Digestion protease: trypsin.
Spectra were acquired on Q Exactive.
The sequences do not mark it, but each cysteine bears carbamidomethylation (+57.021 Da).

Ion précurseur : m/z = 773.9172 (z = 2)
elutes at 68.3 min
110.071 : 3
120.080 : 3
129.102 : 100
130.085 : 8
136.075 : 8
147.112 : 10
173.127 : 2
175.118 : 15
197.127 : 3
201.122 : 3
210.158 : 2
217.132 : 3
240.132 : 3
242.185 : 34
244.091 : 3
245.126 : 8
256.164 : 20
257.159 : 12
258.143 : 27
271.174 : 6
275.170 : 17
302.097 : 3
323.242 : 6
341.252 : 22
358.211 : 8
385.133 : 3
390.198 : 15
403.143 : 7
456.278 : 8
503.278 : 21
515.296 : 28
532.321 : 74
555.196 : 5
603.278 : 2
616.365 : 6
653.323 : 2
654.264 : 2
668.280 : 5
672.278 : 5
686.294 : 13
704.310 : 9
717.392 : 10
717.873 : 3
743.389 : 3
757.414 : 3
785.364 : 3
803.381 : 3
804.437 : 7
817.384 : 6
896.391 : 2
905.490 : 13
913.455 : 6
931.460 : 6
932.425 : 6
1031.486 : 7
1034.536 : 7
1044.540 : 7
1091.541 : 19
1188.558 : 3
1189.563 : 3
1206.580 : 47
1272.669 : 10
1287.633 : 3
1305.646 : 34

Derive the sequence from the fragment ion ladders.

With a charge of 2+, the precursor at m/z 773.9172 amounts to 1545.820 Da as a neutral molecule.

y series, C-terminal end first, starting from the mass of water plus a proton (19.018):
y1 147.112: +128.094 = K
y2 275.170: +128.058 = Q
y3 390.198: +115.028 = D
y4 503.278: +113.080 = L/I
y5 616.365: +113.087 = L/I
y7 804.437: +188.072 = a gap that could be G + M, or S + T
y8 905.490: +101.053 = T
y9 1034.536: +129.046 = E
y10 1091.541: +57.005 = G
y11 1206.580: +115.039 = possibly D
y12 1305.646: +99.066 = V
Mass difference, last y ion to MH+: 241.18 = a gap that could be K + L/I

Starting from a proton (1.007), the b series reads from the N-terminus:
b2 242.185: +241.178 = a gap that could be K + L/I
b3 341.252: +99.067 = V
b4 456.278: +115.026 = possibly D
b(n) 743.389: +287.111 = a gap that could be T + W
b(n) 931.460: +188.071 = a gap that could be G + M, or S + T
b(n) 1044.540: +113.080 = L/I
b(n) 1272.669: +228.129 = a gap that could be D + L/I, or E + V
From the final b ion to the full peptide (MH+, water subtracted): 256.15 = a gap that could be K + Q

The steps fix [241.178]V[115.026]GET[188.071]LLDQK, where a mass stands for residues that they leave open. Read L as L or I.

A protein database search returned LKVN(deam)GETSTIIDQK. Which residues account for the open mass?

241.178: LK, 241.179 by calculation
115.026: N(deam), 115.027 by calculation
188.071: ST, 188.080 by calculation
Total: 1545.825 Da calculated, 1545.820 Da from the precursor.

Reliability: confident
Peaks accounted for: y1+ 147.112 | y2+ 275.170 | y3+ 390.198 | y4+ 503.278 | y5+ 616.365 | y7+ 804.437 | y8+ 905.490 | y9+ 1034.536 | y10+ 1091.541 | y11+ 1206.580 | y12+ 1305.646 | y12++ 653.323 | b2+ 242.185 | b3+ 341.252 | b4+ 456.278 | b7+ 743.389 | b9+ 931.460 | b10+ 1044.540 | b12+ 1272.669 | y1-H2O+ 129.102 | y1-NH3+ 130.085 | y2-H2O+ 257.159 | y2-NH3+ 258.143 | y11-H2O+ 1188.558 | y11-NH3+ 1189.563 | y12-H2O+ 1287.633 | b3-H2O+ 323.242 | b9-H2O+ 913.455 | internal-DQ 244.091 | internal-N(deam)GE 302.097 | internal-N(deam)GET 403.143